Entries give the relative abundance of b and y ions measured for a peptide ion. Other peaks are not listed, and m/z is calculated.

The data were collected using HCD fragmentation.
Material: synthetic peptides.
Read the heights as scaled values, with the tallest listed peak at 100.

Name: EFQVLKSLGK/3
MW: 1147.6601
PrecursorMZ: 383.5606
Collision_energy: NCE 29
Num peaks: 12
147.1128 24 y1
204.1343 61 y2
266.6763 17 y5²⁺
317.2183 17 y3
323.2183 44 y6²⁺
372.7525 30 y7²⁺
404.2504 100 y4
436.7818 1 y8²⁺
510.3160 6 y9²⁺
532.3453 79 y5
645.4294 44 y6
744.4978 10 y7

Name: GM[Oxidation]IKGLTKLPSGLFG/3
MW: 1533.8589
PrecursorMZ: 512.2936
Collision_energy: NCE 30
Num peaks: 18
205.0641 37 b2
223.1077 100 y2
318.1482 13 b3
409.7422 1 y8²⁺
423.2493 1 b8²⁺
446.2432 3 b4
479.7914 4 b9²⁺
503.2646 3 b5
571.8337 3 b11²⁺
600.3445 47 b12²⁺
616.3487 12 b6
656.8865 61 b13²⁺
690.3821 1 y7
717.3964 9 b7
730.4207 2 b14²⁺
818.4771 1 y8
845.4913 3 b8
958.5754 8 b9

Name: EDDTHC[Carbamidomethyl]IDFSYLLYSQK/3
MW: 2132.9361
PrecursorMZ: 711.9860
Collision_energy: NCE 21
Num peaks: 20
147.1128 8 y1
362.2034 26 y3
457.7527 20 y7²⁺
493.6796 14 b8²⁺
525.2667 69 y4
567.2139 15 b9²⁺
574.8030 9 y9²⁺
610.7299 18 b10²⁺
638.3508 100 y5
692.2615 26 b11²⁺
748.8035 46 b12²⁺
751.4349 68 y6
805.3456 23 b13²⁺
914.4982 42 y7
986.3520 22 b8
1001.5302 25 y8
1133.4204 9 b9
1148.5986 9 y9
1220.4524 15 b10
1383.5157 17 b11

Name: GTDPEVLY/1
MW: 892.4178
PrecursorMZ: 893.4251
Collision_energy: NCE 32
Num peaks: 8
182.0812 5 y1
274.1034 10 b3
295.1652 8 y2
371.1561 13 b4
500.1987 46 b5
599.2672 100 b6
620.3290 15 y5
712.3512 41 b7

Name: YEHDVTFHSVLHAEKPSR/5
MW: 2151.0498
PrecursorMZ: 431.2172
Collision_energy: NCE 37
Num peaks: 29
175.1190 38 y1
180.1055 13 y3²⁺
215.5897 2 b3²⁺
244.1530 3 y4²⁺
262.1510 25 y2
273.1032 3 b4²⁺
293.1132 4 b2
308.6743 1 y5²⁺
344.1928 7 y6²⁺
359.2037 100 y3
373.1612 1 b6²⁺
412.7223 26 y7²⁺
420.8984 6 y11³⁺
430.1721 9 b3
469.2643 8 y8²⁺
487.2987 46 y4
515.2249 2 b8²⁺
545.1990 14 b4
558.7409 3 b9²⁺
562.3146 9 y10²⁺
616.3413 32 y5
630.8440 4 y11²⁺
644.2675 4 b5
687.3784 52 y6
745.3151 3 b6
824.4373 18 y7
892.3835 2 b7
937.5214 5 y8
1123.6218 3 y10

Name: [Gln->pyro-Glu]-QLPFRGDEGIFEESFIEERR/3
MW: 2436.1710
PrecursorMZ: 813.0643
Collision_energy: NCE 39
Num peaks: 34
166.1137 50 y2²⁺
175.1190 100 y1
225.1234 8 b2
230.6350 27 y3²⁺
295.1562 3 y4²⁺
322.1761 8 b3
331.2201 12 y2
351.6983 4 y5²⁺
425.2325 12 y6²⁺
460.2627 9 y3
468.7485 31 y7²⁺
469.2445 16 b4
533.2698 22 y8²⁺
589.3052 9 y4
597.7911 4 y9²⁺
625.3456 11 b5
671.3253 14 y10²⁺
702.3893 7 y5
727.8674 4 y11²⁺
756.3781 14 y12²⁺
797.3940 35 b7
820.8994 17 y13²⁺
849.4577 8 y6
906.9236 17 y15²⁺
926.4366 20 b8
936.4897 11 y7
983.4581 83 b9
1065.5323 7 y8
1096.5422 46 b10
1194.5750 5 y9
1243.6106 14 b11
1372.6532 12 b12
1501.6958 6 b13
1511.7489 4 y12

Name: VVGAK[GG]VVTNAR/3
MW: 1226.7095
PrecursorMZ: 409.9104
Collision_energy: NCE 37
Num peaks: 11
175.1190 26 y1
199.1441 16 b2
246.1561 15 y2
256.1656 4 b3
360.1990 13 y3
461.2467 72 y4
560.3151 100 y5
569.3406 7 b5
659.3835 89 y6
901.5214 7 y7
1029.5800 4 y9